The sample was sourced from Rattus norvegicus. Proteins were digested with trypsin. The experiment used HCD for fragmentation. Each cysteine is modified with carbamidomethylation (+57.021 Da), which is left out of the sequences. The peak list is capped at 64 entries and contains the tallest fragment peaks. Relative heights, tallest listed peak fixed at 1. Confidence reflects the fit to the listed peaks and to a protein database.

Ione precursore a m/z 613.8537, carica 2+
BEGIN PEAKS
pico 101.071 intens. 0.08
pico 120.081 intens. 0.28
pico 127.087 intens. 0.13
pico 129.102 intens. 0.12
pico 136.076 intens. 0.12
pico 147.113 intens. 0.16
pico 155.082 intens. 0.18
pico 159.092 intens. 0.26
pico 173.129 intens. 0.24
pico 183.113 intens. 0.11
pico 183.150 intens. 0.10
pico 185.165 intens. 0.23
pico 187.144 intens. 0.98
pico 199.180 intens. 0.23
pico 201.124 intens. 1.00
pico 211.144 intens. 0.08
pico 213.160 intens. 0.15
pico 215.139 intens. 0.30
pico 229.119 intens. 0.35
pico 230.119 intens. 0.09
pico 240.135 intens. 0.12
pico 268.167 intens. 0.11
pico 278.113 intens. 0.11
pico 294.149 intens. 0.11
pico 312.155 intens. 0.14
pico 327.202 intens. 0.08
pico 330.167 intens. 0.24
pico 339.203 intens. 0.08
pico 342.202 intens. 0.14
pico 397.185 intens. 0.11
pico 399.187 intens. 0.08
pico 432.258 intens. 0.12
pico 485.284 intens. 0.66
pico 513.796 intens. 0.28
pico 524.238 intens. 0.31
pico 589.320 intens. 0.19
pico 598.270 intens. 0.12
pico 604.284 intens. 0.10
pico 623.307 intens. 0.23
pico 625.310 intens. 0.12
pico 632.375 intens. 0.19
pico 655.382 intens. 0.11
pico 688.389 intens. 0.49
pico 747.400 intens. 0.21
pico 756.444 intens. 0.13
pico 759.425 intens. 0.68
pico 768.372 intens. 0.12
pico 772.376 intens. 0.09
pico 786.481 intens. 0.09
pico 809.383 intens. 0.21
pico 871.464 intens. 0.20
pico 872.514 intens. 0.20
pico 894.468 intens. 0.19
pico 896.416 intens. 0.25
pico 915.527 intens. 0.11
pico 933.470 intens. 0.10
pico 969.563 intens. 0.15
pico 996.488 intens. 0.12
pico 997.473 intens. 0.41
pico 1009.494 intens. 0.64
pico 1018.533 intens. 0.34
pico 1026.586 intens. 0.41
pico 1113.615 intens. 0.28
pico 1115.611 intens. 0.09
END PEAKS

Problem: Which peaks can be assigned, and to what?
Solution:
mz,ion
147.113,y1
589.320,y5
688.389,y6
759.425,y7
872.514,y8
969.563,y9
485.284,y9++
1026.586,y10
513.796,y10++
1113.615,y11
201.124,b2
129.102,y1-H2O
183.113,b2-H2O
240.135,b3-H2O
173.129,a2
268.167,int GPL
339.203,int GPLA

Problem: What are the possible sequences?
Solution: {"LSGPLAVEEALK": "99%"}

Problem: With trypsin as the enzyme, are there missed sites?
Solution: Count: 0.

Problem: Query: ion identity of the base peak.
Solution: m/z: 201.124 | Ion: b2 | Description: the first 2 residues (LS), charge 1+

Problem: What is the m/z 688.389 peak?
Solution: m/z 688.389, ion y6, the last 6 residues (VEEALK), charge 1+.

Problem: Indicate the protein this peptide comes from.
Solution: F-actin monooxygenase (Mical3, A0A8I6A4K7), residues 1512 to 1523; number of other genes with the same peptide: 1.